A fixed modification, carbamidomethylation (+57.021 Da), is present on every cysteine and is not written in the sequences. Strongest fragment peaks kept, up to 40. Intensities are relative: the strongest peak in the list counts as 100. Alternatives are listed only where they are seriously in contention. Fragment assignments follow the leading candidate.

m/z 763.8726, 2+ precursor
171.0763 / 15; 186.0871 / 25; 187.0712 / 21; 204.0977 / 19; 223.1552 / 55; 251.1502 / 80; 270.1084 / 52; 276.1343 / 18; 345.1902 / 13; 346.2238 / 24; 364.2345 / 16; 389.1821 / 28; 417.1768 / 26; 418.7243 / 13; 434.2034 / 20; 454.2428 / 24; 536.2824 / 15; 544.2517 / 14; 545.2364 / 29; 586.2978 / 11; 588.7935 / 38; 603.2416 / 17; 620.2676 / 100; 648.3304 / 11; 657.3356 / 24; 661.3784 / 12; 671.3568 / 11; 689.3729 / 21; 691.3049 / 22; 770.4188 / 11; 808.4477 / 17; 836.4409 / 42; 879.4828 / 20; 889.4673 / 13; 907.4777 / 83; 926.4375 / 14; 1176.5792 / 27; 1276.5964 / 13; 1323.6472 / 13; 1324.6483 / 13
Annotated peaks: 186.09 is y(2)-H2O+, 187.07 is y(2)-NH3+, 204.10 is y(2)+, 223.16 is a(2)+, 251.15 is b(2)+, 270.11 is int(PGD), 276.13 is int(FQ), 346.22 is b(3)-H2O+, 364.23 is b(3)+, 417.18 is int(PGDF), 418.72 is b(7)++, 454.24 is b(8)++, 545.24 is int(PGDFQ), 588.79 is b(11)++, 603.24 is y(6)-NH3+, 620.27 is y(6)+, 661.38 is a(6)+, 671.36 is b(6)-H2O+, 689.37 is b(6)+, 691.30 is y(7)+, 808.45 is a(7)+, 836.44 is b(7)+, 879.48 is a(8)+, 889.47 is b(8)-H2O+, 907.48 is b(8)+, 1176.58 is b(11)+, 1276.60 is y(12)+, 1323.65 is b(12)+, 1324.65 is b(12)+ isotope
Proposed peptide: HLISTHFAPGDFQG
How sure: very strong, 99%
Modifications: none
Formula: C70H99N19O20
Theoretical neutral mass: 1525.7314 Da
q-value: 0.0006
Source protein: Basement membrane-specific heparan sulfate proteoglycan core protein (HSPG2, P98160)
Location: 1342-1355
Precursor neutral mass: 1525.731 Da
Specificity: one end was not made by the enzyme
Order taken from the database: H1-L2, S4-H6, P9-D11, Q13-G14

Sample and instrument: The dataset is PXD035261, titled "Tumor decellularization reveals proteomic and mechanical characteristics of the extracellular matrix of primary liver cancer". The analysed material came from Homo sapiens. Proteins were subjected to digestion with trypsin. Fragmentation was carried out by HCD, with Orbitrap Fusion Lumos as the instrument.